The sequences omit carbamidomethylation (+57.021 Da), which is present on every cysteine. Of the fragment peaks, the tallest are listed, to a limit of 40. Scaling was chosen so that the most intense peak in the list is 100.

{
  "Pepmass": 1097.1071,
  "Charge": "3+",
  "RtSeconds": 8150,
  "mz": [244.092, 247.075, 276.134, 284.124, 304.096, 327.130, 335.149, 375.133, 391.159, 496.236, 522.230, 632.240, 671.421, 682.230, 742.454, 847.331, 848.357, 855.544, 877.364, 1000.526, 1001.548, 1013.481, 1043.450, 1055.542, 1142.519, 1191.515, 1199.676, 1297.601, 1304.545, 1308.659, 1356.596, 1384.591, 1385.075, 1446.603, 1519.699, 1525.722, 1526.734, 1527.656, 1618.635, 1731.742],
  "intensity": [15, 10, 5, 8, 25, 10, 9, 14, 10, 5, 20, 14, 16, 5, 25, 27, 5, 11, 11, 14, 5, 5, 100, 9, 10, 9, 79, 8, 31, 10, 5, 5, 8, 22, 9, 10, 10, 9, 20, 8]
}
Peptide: [Acetyl]-DGCFCPEGTVYDDIGDSGCVPVSQCHCR
Probability: 90%
Close rivals: nothing close
Chemical formula: C132H197N39O50S5
Monoisotopic mass: 3288.2675 Da
Share of listed intensity explained: 43%
Source protein: Mucin-2 (MUC2, Q02817)
Residues: 327-354
Organism: Homo sapiens
Measured neutral mass: 3288.299 Da
Order taken from the database: D1-C5, P6-D13, G15-D16, S17-C19, P21-V22, S23-Q24, C25-H26, C27-R28
Fragment matches: 1043.450 -> y8; 1304.545 -> y23²⁺; 847.331 -> y6; 1446.603 -> y12; 522.230 -> y8²⁺; 1618.635 -> y14; 632.240 -> y4; 1142.519 -> y9; 335.149 -> y2; 284.124 -> internal-PEG; 1731.742 -> y15

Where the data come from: The sample was taken from Homo sapiens. Which fragmentation method? HCD.